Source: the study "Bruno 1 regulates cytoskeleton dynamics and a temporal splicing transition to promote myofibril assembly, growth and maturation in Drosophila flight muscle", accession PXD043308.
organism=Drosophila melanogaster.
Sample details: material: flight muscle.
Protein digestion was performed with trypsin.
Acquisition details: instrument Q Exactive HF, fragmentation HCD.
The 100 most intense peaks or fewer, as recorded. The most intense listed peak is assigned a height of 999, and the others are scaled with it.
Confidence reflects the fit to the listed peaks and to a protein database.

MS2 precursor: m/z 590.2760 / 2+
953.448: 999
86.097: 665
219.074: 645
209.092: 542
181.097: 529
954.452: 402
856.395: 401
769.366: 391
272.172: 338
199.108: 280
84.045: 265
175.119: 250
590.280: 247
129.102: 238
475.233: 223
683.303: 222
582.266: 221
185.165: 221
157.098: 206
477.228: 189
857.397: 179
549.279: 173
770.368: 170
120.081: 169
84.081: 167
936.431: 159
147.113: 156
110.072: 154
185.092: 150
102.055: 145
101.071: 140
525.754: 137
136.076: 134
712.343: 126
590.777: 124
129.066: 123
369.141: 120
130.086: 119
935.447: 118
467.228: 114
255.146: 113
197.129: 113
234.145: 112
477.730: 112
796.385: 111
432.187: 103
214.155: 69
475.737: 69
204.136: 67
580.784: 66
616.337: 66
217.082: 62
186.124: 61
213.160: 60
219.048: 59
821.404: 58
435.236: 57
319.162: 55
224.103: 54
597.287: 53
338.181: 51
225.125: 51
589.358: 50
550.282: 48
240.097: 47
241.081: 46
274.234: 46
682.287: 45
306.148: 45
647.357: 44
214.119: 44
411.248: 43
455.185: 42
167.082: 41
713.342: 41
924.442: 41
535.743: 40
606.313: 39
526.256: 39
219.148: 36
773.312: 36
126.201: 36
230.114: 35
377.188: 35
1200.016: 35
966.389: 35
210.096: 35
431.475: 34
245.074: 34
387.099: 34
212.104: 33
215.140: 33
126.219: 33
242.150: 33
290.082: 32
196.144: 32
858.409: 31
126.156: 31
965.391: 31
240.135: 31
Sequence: EPPSGYNYPR (0.99)
Modifications: none | Molecular formula: C53H74N14O17 | Error: +1.5 ppm | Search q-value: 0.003 | Residues the ladder does not order: none
Fragment annotation: imm E-18 at 84.045; a1 at 102.055; imm Y at 136.076; y1 at 175.119; a2 at 199.108; b2-18 at 209.092; b2-18+i at 210.096; y2-17 at 255.146; y2 at 272.172; b3-18 at 306.148; y3 at 435.236; y8^2 at 477.228; y8^2+i at 477.730; y9^2 at 525.754; y9^2+i at 526.256; y4 at 549.279; y4+i at 550.282; prec^2 at 590.280; prec^2+i at 590.777; internal-PSGYNY at 682.287; y5 at 712.343; y5+i at 713.342; y6 at 769.366; y6+i at 770.368; y7 at 856.395; y7+i at 857.397; y8-18 at 935.447; y8-17 at 936.431; y8 at 953.448; y8+i at 954.452